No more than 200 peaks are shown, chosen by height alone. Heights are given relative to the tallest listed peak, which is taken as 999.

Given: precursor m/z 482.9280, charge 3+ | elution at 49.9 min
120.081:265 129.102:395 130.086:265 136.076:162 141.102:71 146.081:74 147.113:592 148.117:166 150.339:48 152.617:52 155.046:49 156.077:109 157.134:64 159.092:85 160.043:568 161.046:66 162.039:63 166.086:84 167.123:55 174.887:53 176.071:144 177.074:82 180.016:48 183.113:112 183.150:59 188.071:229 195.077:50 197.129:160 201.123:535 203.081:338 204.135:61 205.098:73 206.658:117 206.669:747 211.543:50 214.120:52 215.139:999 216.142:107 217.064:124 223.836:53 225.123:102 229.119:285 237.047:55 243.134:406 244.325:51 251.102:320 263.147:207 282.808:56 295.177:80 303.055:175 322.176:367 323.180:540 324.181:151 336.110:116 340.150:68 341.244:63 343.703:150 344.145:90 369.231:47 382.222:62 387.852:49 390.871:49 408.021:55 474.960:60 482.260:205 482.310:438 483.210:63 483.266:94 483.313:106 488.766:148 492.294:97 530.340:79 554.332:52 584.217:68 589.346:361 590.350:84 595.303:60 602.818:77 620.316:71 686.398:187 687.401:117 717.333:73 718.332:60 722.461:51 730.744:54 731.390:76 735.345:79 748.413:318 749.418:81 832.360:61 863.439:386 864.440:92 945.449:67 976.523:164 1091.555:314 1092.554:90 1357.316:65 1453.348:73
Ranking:
1. LEIDLDSMRNLK [near certain, 99%]
Chemical formula: C61H107N17O21S | Error: +5.1 ppm | Matched intensity: 32% | Backbone bonds with an ion: 7 of 11 | From protein: Keratin, type I cytoskeletal 18 (KRT18, P05783) | Taxon: Homo sapiens | Neutral mass: 1445.762 Da | Specificity: one end was not made by the enzyme | Stretches of unproven order: L1-E2, S7-M8, R9-L11
Peak identities: 215.139 is a2, 147.113 is y1, 243.134 is b2, 129.102 is y1-H2O, 863.439 is y7, 748.413 is y6, 1091.555 is y9, 130.086 is y1-NH3, 148.117 is y1 isotope, 976.523 is y8, 488.766 is y8²⁺, 216.142 is a2 isotope, 225.123 is b2-H2O, 864.440 is y7 isotope, 344.145 is internal-DLD, 1092.554 is y9 isotope, 749.418 is y6 isotope, 530.340 is y4, 602.818 is y10²⁺, 731.390 is y6-NH3

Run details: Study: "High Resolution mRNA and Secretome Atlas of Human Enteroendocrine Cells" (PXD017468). Sample organism: Homo sapiens. Sample details: material: organoid conditioned medium; treatment: forskolin; dose: 10 µM; time: 24 h secretion after 5 days differentiation; extract: 10 kDa filtrate, endogenous peptides. Proteins were proteolysed with trypsin. Precursors were fragmented using HCD; instrument: Q Exactive HF.